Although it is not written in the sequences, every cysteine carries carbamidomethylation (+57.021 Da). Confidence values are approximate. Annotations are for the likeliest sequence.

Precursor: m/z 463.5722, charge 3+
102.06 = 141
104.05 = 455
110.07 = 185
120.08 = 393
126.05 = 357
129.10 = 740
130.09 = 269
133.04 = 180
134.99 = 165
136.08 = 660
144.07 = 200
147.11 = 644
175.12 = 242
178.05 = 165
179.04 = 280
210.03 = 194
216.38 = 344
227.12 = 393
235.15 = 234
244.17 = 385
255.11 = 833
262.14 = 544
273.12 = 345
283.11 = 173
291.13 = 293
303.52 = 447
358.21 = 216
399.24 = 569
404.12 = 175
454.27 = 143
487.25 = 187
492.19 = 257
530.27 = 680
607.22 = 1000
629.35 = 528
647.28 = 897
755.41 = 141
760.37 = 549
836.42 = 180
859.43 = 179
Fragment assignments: [(147.11, "y1 +K"), (244.17, "y2 +P"), (358.21, "y3 +N"), (487.25, "y4 +E"), (647.28, "y5 +C"), (760.37, "y6 +I"), (859.43, "y7 +V"), (399.24, "b4"), (530.27, "b5 +M"), (629.35, "b6 +V"), (129.10, "y1-H2O"), (130.09, "y1-NH3"), (404.12, "internal CEN"), (102.06, "imm(E)"), (104.05, "imm(M)"), (133.04, "imm(C(cam))")]
Proposed peptides: {"KGNVMVICENPK": "very high, 99%"}
Modified residues: only the fixed ones; Chemical formula: C58H101N17O18S2; Theoretical neutral mass: 1387.6952 Da; Precursor error: -0.3 ppm; Intensity explained: 45%; Precursor neutral mass: 1387.695 Da; Order taken from the database: K1-V4

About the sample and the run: The biological source of the sample is Cohnella sp. Experimental condition: strain: 56 VKM B-36720; genome: JAZDQE000000000; material: culture supernatant (secretome); extract: in-gel tryptic digest. Proteolytic enzyme: trypsin. MS instrument: Q Exactive HF | fragmentation: HCD.